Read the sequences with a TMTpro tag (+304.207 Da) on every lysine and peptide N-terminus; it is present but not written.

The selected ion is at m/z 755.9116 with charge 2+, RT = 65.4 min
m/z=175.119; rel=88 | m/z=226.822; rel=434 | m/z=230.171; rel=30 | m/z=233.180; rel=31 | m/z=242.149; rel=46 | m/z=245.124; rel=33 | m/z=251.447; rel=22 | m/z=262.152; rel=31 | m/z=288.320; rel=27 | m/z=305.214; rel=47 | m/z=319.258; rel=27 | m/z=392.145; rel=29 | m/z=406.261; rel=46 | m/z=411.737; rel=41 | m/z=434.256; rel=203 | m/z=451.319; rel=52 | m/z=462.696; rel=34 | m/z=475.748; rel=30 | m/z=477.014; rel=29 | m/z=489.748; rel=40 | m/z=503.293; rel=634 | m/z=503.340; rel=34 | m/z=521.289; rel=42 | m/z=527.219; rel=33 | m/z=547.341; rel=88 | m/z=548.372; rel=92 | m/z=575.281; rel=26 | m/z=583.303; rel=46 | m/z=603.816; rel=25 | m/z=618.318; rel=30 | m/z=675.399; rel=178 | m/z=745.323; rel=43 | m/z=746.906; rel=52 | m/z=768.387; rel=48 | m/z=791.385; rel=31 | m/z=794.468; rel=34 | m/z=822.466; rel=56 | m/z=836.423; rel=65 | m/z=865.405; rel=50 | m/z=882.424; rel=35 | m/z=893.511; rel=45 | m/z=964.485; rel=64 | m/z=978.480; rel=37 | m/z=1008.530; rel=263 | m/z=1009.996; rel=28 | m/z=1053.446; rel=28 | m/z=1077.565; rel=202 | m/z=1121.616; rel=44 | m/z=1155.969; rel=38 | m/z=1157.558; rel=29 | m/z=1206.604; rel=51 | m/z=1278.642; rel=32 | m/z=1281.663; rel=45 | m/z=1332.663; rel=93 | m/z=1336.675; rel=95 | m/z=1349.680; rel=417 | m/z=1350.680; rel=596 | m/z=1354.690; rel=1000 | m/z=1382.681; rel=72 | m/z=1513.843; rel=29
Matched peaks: y1 = 175.119, y2-NH3 = 245.124, y2 = 262.152, intact tag = 305.214, a1 = 406.261, b1 = 434.256, y4 = 503.293, b2 = 547.341, y5 = 618.318, b3 = 675.399, parent-H2O++ = 746.906, a4 = 794.468, b4 = 822.466, y7 = 836.423, b5 = 893.511, y8 = 964.485, b6 = 1008.530, y9 = 1077.565, b7 = 1121.616
Candidates, best first:
- ELQFADLQSR (99%)
PTMs: only the fixed ones
Elemental formula: C60[13C]7H108N16[15N]2O21
Precursor mass error: -1.7 ppm
Explained intensity: 36%
Bonds covered: 9 of 9
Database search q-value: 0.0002
Residues whose order the peaks leave open: none

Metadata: Proteolysis: trypsin. Acquisition instrument: Orbitrap Fusion Lumos.